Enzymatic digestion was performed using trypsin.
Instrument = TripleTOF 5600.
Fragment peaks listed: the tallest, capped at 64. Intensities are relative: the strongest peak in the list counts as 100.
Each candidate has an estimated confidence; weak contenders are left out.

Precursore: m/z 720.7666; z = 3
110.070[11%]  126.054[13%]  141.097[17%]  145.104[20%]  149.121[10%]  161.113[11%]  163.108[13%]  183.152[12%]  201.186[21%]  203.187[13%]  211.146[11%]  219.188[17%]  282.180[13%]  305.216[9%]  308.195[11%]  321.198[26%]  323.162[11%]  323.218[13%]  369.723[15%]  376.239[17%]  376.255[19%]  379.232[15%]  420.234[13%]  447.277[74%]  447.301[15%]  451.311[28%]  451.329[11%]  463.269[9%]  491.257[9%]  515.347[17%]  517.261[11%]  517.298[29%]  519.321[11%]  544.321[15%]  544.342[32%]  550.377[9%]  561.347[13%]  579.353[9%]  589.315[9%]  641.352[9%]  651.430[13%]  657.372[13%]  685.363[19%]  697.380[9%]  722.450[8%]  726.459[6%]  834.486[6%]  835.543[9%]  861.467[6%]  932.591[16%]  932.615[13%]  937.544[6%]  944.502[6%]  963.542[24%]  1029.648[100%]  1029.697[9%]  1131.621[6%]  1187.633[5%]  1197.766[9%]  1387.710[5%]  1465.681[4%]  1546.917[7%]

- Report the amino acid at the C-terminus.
  That is lysine (K).

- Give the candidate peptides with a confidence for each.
  1) (itraq8)-AAPPPPQPAPPLATVK(itraq8): very strong

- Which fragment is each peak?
  451.31: y_1
550.38: y_2
651.43: y_3
835.54: y_5
932.62: y_6
1029.65: y_7
1197.77: y_9
376.26: b_1
447.28: b_2
544.34: b_3
963.54: b_7
1131.62: b_9
282.18: int PLA
308.20: int PPL
379.23: int APPL
491.26: int PPQPA

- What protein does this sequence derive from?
  PB1 domain-containing protein (Ahy_B03g063320, A0A444ZX26), residues 199 to 214; the same sequence is also encoded elsewhere (other genes: 1).

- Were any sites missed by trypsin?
  The peptide contains none.

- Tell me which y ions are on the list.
  y1, y2, y3, y5, y6, y7 and y9.

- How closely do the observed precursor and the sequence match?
  That is an error of -6.9 ppm, since the calculated m/z is 720.7715.